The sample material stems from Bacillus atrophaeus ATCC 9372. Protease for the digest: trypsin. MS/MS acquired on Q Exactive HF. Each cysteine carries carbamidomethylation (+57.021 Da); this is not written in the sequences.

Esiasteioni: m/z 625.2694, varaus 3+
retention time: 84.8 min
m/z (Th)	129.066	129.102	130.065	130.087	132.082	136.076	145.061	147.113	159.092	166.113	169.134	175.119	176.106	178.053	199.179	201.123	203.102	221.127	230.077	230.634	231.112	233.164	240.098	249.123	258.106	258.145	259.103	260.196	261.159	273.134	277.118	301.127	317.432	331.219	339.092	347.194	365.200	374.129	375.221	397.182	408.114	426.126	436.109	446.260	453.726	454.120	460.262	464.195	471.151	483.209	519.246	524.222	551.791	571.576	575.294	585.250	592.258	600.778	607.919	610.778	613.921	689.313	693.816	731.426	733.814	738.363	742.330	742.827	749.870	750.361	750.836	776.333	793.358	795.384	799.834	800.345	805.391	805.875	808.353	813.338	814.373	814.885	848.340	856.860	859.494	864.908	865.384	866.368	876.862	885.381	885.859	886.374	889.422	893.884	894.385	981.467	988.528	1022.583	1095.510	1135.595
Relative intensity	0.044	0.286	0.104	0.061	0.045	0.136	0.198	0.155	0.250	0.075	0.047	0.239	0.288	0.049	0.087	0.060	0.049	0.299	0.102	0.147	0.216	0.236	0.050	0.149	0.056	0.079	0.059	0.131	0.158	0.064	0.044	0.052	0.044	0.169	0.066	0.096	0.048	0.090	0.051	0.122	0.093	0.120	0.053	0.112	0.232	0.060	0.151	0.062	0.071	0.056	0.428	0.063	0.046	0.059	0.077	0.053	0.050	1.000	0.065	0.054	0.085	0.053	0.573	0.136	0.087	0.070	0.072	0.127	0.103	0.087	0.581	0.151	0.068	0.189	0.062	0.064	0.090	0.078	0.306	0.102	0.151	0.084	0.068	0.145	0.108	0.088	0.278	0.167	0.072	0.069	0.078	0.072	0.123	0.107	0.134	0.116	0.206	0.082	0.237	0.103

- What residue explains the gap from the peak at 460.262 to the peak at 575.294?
  The gap equals 115.032 and corresponds to aspartate (D), which has a residue mass of 115.027.

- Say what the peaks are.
  Imm-Y 136.076; b_2+ 145.061; Imm-W 159.092; y_2++ 166.113; y_1+ 175.119; int(LS) 201.123; int(ND) 230.077; y_3++ 230.634; a_3+ 231.112; b_3+ 259.103; int(NW-CO) 273.134; int(NW) 301.127; y_2+ 331.219; b_4+ 374.129; y_6++ 397.182; y_7++ 453.726; y_3+ 460.262; int(NWY) 464.195; b_5-NH3+ 471.151; y_8++ 519.246; y_4+ 575.294; y_9-NH3++ 592.258; y_9++ 600.778; y_10++ 693.816; y_11-NH3++ 742.330; y_11-NH3++ isotope 742.827; y_11++ 750.836; y_6-NH3+ 776.333; y_6+ 793.358; y_12-NH3++ 799.834; y_12++ 808.353; y_13-NH3++ 856.860; y_14-NH3++ 885.381; y_7-NH3+ 889.422; y_14++ 893.884; y_14++ isotope 894.385

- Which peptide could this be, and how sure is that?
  {"SGNDNWYMLSMDERR": 0.99}
Apparently also in the isolation window: FTEGAFKNWGYEVAEK, charge 3, m/z 625.97; its peaks: y_1+ 147.113; b_2+ 249.123; y_3+ 347.194; y_4+ 446.260; y_6+ 738.363; y_7+ 795.384; y_8+ 981.467; y_9+ 1095.510